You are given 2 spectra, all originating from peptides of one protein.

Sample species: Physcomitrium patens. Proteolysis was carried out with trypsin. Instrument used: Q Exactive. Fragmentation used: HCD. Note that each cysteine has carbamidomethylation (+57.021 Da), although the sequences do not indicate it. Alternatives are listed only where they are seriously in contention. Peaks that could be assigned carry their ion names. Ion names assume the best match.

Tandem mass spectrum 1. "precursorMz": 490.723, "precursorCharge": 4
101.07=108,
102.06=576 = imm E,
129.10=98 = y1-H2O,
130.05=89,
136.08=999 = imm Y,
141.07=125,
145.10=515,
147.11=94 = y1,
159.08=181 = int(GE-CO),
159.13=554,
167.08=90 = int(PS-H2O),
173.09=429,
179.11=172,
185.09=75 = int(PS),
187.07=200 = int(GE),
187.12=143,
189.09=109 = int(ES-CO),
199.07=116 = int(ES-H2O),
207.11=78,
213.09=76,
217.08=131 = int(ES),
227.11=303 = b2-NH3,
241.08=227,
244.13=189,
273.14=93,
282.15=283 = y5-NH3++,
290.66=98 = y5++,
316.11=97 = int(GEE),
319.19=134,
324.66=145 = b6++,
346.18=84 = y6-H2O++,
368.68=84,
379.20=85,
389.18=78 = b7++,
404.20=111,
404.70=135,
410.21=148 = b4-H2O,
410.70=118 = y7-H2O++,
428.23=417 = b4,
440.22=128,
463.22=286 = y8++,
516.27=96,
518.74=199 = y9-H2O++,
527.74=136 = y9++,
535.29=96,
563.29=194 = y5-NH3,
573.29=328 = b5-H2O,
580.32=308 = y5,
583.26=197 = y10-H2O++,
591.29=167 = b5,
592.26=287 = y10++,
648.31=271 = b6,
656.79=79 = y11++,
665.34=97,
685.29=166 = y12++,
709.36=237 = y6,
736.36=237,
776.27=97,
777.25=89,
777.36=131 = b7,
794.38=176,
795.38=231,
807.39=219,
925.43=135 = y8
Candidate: SRPSYGEEESEEGGYRK, probability 99%

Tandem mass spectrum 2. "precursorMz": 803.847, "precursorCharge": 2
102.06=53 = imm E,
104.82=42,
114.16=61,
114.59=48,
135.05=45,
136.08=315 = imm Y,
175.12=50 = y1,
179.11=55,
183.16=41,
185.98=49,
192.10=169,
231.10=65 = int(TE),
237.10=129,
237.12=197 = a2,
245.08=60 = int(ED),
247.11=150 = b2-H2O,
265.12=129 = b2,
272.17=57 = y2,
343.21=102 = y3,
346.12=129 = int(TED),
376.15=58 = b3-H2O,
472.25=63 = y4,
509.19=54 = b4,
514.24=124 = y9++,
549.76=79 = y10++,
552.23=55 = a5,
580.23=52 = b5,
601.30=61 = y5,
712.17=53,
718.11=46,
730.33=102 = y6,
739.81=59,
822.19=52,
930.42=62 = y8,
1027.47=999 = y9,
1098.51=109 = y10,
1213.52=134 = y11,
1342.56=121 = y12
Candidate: YTEDAPAEEEEAPR, probability 99%

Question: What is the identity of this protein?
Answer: Uncharacterized protein (LOC112292478, A0A2K1JBL5).

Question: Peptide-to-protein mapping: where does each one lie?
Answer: SRPSYGEEESEEGGYRK (153-169), YTEDAPAEEEEAPR (321-334).

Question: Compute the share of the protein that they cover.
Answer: 31 of its 338 residues (9%).